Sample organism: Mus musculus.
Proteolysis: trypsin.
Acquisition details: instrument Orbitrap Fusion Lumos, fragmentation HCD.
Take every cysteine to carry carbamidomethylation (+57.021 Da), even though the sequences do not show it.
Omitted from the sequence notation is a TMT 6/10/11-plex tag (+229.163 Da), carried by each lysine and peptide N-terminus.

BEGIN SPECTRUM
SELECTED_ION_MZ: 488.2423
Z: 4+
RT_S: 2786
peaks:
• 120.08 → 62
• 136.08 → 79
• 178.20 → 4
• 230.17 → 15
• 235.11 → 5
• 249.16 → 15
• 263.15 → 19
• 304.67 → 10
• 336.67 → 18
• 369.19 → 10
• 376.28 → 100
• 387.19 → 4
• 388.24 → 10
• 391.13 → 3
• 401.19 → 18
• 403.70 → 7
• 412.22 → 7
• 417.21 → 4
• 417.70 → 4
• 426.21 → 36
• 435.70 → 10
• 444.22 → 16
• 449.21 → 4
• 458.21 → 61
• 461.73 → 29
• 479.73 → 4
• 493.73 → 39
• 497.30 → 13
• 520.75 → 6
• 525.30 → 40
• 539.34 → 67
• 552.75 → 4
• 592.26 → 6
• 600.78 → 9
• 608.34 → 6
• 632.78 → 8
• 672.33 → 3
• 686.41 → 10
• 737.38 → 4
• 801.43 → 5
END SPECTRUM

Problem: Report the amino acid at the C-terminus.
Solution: That is lysine (K).

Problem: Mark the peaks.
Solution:
376.28: y1
539.34: y2
686.41: y3
801.43: y4
388.24: b2
525.30: b3
263.15: b3²⁺
672.33: b4
336.67: b4²⁺
401.19: b5²⁺
458.21: b6²⁺
493.73: b7²⁺
632.78: b9²⁺
608.34: b4-CH4SO
737.38: b5-CH4SO
449.21: b6-H2O²⁺
497.30: a3
235.11: internal AY
391.13: internal M(ox)EN
120.08: Imm-F
136.08: Imm-Y
230.17: intact tag

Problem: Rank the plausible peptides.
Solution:
1. GTHM(ox)ENAYDFYK | 99%

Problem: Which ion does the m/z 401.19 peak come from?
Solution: Assignment for m/z 401.19: b5²⁺, i.e. the first 5 residues (GTHME), charge 2+.